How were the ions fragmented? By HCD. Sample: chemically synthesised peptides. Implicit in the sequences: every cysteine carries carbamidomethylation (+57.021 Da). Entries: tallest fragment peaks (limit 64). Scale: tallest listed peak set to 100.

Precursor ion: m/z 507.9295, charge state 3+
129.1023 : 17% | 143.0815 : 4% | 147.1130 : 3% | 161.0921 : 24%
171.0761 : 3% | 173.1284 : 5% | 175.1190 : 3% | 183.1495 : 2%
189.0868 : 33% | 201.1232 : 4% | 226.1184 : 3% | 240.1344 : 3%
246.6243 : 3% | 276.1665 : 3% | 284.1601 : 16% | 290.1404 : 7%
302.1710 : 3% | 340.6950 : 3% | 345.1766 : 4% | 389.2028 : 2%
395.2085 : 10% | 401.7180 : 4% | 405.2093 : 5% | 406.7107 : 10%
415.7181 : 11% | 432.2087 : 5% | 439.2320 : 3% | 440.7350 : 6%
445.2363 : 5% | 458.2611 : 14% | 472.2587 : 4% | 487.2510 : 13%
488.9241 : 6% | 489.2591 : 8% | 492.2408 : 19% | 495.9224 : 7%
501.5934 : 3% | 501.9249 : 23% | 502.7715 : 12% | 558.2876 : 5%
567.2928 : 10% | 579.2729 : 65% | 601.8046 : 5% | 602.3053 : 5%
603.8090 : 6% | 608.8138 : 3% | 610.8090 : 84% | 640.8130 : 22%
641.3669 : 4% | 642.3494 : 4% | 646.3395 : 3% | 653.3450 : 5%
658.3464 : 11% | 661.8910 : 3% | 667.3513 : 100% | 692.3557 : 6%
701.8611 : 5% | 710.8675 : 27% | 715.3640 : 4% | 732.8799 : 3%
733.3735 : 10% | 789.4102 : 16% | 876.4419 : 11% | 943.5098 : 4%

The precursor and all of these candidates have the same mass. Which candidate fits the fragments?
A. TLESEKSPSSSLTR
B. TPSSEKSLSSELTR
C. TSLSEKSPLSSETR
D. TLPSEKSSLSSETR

C, i.e. TSLSEKSPLSSETR.

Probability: 0.99
Assignments: a2 (161.0921), b2-H2O (171.0761), int(SL-CO) (173.1284), y1 (175.1190), b2 (189.0868), int(SL) (201.1232), y4 2+ (246.6243), y2 (276.1665), b3-H2O (284.1601), y5 2+ (290.1404), b3 (302.1710), int(SEK) (345.1766), b4 (389.2028), y7 2+ (395.2085), y3 (405.2093), b8-H2O 2+ (406.7107), b8 2+ (415.7181), int(SEKS) (432.2087), y12 3+ (445.2363), int(LSEK) (458.2611), b9 2+ (472.2587), y4 (492.2408), precursor-H2O 3+ (501.9249), y9 2+ (502.7715), y10-H2O 2+ (558.2876), y10 2+ (567.2928), y5 (579.2729), y11-H2O 2+ (601.8046), y11-H2O 2+ isotope (602.3053), y11 2+ (610.8090), b6 (646.3395), y12-H2O 2+ (658.3464), y12 2+ (667.3513), y6 (692.3557), y13-H2O 2+ (701.8611), y13 2+ (710.8675), b7-H2O (715.3640), b7 (733.3735), y7 (789.4102), y8 (876.4419), b9 (943.5098)